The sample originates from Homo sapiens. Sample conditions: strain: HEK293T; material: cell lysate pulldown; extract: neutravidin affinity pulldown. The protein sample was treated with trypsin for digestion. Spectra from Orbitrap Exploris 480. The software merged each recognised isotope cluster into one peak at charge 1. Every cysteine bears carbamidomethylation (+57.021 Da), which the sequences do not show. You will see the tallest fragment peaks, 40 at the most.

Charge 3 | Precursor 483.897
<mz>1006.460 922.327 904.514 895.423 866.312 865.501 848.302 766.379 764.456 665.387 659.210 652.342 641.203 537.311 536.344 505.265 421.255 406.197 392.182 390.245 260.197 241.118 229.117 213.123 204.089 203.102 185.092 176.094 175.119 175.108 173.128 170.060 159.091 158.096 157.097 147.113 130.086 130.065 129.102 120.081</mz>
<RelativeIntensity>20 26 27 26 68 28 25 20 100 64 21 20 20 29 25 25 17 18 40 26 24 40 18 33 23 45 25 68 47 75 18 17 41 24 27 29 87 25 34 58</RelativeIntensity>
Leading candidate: (+26.02)-VDWQENDFSKR (0.85)
Mods: an acetaldehyde adduct on the N-terminus
Monoisotopic mass: 1448.6684 Da
Explained intensity: 26%
Protein's organism: Homo sapiens
Neutral mass: 1448.669 Da
Peak labels: 120.081 is Imm-F; 159.091 is Imm-W; 175.119 is y1; 213.123 is a2; 241.118 is b2; 390.245 is y3; 537.311 is y4; 652.342 is y5; 766.379 is y6; 895.423 is y7; 1006.460 is y8-NH3